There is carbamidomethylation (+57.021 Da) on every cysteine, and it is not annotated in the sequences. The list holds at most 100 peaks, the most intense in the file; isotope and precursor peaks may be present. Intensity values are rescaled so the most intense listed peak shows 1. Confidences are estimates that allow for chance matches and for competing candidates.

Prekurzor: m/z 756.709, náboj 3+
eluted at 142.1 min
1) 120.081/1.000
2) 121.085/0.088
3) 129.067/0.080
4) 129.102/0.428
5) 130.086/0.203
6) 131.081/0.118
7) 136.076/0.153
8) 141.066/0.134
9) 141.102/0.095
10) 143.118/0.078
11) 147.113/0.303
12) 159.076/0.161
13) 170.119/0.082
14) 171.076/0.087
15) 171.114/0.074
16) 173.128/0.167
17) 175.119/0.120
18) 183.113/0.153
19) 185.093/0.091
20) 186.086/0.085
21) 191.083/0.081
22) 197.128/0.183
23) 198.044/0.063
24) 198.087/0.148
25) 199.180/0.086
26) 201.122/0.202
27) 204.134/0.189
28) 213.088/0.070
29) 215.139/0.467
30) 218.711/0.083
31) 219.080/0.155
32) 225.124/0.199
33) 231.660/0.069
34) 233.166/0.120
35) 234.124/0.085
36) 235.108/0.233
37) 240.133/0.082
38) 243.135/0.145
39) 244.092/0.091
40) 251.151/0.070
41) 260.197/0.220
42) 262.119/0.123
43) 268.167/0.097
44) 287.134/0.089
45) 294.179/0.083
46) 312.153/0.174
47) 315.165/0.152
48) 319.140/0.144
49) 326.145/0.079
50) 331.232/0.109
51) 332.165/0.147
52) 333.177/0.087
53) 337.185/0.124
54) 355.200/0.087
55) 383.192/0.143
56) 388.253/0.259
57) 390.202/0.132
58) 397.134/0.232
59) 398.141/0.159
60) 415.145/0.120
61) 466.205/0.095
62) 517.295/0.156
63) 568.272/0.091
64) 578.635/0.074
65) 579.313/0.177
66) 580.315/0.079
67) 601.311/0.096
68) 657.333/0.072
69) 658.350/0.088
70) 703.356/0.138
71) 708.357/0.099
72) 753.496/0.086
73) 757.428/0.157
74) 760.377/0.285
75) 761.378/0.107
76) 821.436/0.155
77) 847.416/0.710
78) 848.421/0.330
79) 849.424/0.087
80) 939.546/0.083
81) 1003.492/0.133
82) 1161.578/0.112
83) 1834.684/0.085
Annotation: y1 (147.113), y2 (260.197), y3 (331.232), y4 (388.253), y5 (517.295), y7 (703.356), y8 (760.377), y9 (847.416), y11 (1003.492), y13 (1161.578), b2 (243.135), y1-H2O (129.102), y1-NH3 (130.086), y6-NH3++ (315.165), b2-H2O (225.124), b3-H2O (312.153), b4-H2O (383.192), b6-H2O (568.272), a2 (215.139), internal GA (129.067), internal SA-CO (131.081), internal SA-H2O (141.066), internal IG-CO (143.118), internal SA (159.076), internal IG (171.114), internal LS-CO (173.128), internal LS-H2O (183.113), internal QG (186.086), internal LS (201.122), internal FN-CO (234.124), internal GGE (244.092), internal FN (262.119), internal SAQ (287.134), internal GFN (319.140), internal GFNF (466.205), immonium F (120.081), immonium F 13C (121.085), y8 13C (761.378), y9 13C (848.421), y9 13C2 (849.424)
Ranked matches:
  ELSAQGFNFIGTGVSGGEEGALK (very high, 99%)
PTMs: none; Molecular formula: C99H154N26O35; Theoretical neutral mass: 2267.1070 Da; Intensity explained: 62%; Cleavages seen: 11 of 22; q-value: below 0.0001; Taxon: Proteus mirabilis; Measured neutral mass: 2267.105 Da; Stretches of unproven order: E1-L2, S3-I10, G11-T12, G13-V14, G17-E18

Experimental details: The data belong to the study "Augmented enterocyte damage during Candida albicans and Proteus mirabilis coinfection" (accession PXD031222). Organisms in this study: Candida albicans and Proteus mirabilis HI4320. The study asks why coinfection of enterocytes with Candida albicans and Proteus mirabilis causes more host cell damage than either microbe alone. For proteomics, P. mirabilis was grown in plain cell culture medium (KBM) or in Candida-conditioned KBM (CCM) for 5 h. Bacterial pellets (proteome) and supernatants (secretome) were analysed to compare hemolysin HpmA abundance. Recorded for this sample: strain: HI4320; medium: KBM cell culture medium; treatment: none (unconditioned medium); time: 5 h. Protein cleavage by trypsin. Acquisition instrument: Q Exactive HF.